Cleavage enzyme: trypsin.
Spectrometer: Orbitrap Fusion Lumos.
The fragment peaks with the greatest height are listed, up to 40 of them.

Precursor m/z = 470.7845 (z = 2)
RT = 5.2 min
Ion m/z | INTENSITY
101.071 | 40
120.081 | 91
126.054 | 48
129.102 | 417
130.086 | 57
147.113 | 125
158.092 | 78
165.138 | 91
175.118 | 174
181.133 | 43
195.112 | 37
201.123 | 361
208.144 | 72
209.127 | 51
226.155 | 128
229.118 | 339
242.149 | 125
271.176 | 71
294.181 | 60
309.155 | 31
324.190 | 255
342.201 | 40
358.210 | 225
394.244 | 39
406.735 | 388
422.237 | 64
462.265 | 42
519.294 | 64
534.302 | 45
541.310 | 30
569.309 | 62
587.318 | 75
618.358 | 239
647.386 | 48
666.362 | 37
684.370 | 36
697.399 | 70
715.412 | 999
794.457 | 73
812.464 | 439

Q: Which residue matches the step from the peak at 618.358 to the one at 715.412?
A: A gap of 97.054 fits proline (P), residue mass 97.053.

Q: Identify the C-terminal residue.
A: K (lysine).

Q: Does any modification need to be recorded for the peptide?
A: Negative.

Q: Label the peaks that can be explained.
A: 147.11 [y1 +K], 294.18 [y2 +F], 618.36 [y5 +PNL], 715.41 [y6 +P], 358.21 [y6++], 812.46 [y7 +P], 406.74 [y7++], 226.16 [b2 +KP], 534.30 [b5 +PPN], 647.39 [b6 +L], 794.46 [b7 +F], 129.10 [y1-H2O], 130.09 [y1-NH3], 208.14 [b2-H2O], 209.13 [b2-NH3], 462.27 [precursor-NH3++], 195.11 [internal PP], 309.16 [internal PPN], 422.24 [internal PPNL], 519.29 [internal PPPNL], 569.31 [internal PPNLF], 666.36 [internal PPPNLF], 120.08 [immonium F]

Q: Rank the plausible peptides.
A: KPPPNLFK
Confidence: secure
Other contenders: none found

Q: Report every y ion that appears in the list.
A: y1, y2, y5, y6 and y7.

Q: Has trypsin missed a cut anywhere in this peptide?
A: None were missed.

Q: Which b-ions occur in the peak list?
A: b2, b5, b6 and b7.

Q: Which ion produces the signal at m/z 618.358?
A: Ion y5 is the peak at m/z 618.358: the last 5 residues (PNLFK), charge 1+.